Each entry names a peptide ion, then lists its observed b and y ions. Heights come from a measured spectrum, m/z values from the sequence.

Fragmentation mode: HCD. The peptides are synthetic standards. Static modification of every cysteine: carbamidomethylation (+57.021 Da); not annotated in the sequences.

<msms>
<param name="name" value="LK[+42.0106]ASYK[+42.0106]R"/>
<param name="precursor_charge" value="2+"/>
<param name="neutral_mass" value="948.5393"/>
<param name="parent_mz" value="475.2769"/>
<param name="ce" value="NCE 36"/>
<mass>175.119 284.197 345.224 355.234 418.735 508.288 595.320 666.357 836.462</mass>
<rel_int>24 15 9 3 2 7 36 100 19</rel_int>
<annotation>"y1+" "b2+" "y2+" "b3+" "y6++" "y3+" "y4+" "y5+" "y6+"</annotation>
</msms>

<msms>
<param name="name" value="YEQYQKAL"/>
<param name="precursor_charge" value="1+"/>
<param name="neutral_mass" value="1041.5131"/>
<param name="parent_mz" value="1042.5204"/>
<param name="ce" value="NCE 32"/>
<mass>293.113 331.234 421.172 459.293 584.235 622.356 712.294 750.414 840.389 911.426</mass>
<rel_int>32 31 100 11 34 9 16 6 5 43</rel_int>
<annotation>"b2+" "y3+" "b3+" "y4+" "b4+" "y5+" "b5+" "y6+" "b6+" "b7+"</annotation>
</msms>

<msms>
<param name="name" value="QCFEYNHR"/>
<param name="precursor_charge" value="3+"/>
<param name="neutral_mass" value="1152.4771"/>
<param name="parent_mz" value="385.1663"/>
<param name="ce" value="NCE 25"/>
<mass>156.593 175.119 213.614 289.096 295.146 312.178 359.667 426.221 433.201 436.165 490.190 513.217 565.208 589.284 718.327 865.395</mass>
<rel_int>7 20 6 4 33 31 30 48 100 2 3 15 3 64 25 2</rel_int>
<annotation>"y2++" "y1+" "y3++" "b2+" "y4++" "y2+" "y5++" "y3+" "y6++" "b3+" "b7++" "y7++" "b4+" "y4+" "y5+" "y6+"</annotation>
</msms>

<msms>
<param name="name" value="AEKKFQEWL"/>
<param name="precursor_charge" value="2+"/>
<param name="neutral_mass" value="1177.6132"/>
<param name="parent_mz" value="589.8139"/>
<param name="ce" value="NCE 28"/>
<mass>132.102 201.087 318.181 329.182 431.227 447.224 457.277 489.774 524.267 554.295 575.282 604.345 722.351 732.404 850.446 861.446 978.541 1047.526 1107.583</mass>
<rel_int>16 39 52 4 9 5 12 52 100 14 4 16 4 23 27 77 38 16 2</rel_int>
<annotation>"y1+" "b2+" "y2+" "b3+" "b7++" "y3+" "b4+" "y7++" "b8++" "y8++" "y4+" "b5+" "y5+" "b6+" "y6+" "b7+" "y7+" "b8+" "y8+"</annotation>
</msms>

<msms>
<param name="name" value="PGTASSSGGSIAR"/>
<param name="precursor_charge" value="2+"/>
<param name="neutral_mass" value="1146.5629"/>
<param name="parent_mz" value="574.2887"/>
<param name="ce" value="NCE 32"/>
<mass>155.081 175.119 246.156 256.129 327.166 414.198 446.272 525.762 560.315 647.347 734.379 821.411 892.448 993.496 1050.517</mass>
<rel_int>100 16 4 61 19 7 6 3 24 36 53 88 39 48 46</rel_int>
<annotation>"b2+" "y1+" "y2+" "b3+" "b4+" "b5+" "y4+" "y12++" "y6+" "y7+" "y8+" "y9+" "y10+" "y11+" "y12+"</annotation>
</msms>

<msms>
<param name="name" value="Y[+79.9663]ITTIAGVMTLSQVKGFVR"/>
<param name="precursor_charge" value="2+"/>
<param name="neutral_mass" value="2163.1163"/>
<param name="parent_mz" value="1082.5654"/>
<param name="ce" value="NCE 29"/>
<mass>357.121 458.169 478.277 559.216 606.372 705.441 711.400 743.338 746.919 803.461 833.499 853.985 899.427 904.509 920.531 1033.615 1134.663 1265.703 1364.772 1421.793 1492.830 1605.915</mass>
<rel_int>38 37 46 23 31 11 26 15 38 17 17 18 12 38 56 35 47 92 22 83 100 19</rel_int>
<annotation>"b2+" "b3+" "y4+" "b4+" "y5+" "y6+" "y13++" "b6+" "y14++" "y15++" "y7+" "y16++" "b8+" "y17++" "y8+" "y9+" "y10+" "y11+" "y12+" "y13+" "y14+" "y15+"</annotation>
</msms>

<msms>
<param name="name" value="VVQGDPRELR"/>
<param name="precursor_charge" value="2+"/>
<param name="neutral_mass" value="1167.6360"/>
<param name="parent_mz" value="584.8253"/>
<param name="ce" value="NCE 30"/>
<mass>175.119 199.144 288.203 327.203 335.703 485.757 499.251 535.291 670.399 842.448 881.448 970.506 994.532</mass>
<rel_int>10 4 19 4 100 5 7 3 14 1 11 2 2</rel_int>
<annotation>"y1+" "b2+" "y2+" "b3+" "y5++" "y8++" "b5+" "y9++" "y5+" "y7+" "b8+" "y8+" "b9+"</annotation>
</msms>

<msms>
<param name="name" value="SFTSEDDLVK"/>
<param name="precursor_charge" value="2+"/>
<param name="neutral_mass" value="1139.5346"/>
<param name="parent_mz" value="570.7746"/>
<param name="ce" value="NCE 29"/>
<mass>147.113 235.108 246.181 295.163 336.155 359.265 403.201 453.724 474.292 527.259 589.319 718.362 805.394 906.441</mass>
<rel_int>17 38 8 20 8 5 4 3 8 2 12 21 54 100</rel_int>
<annotation>"y1+" "b2+" "y2+" "y5++" "b3+" "y3+" "y7++" "y8++" "y4+" "y9++" "y5+" "y6+" "y7+" "y8+"</annotation>
</msms>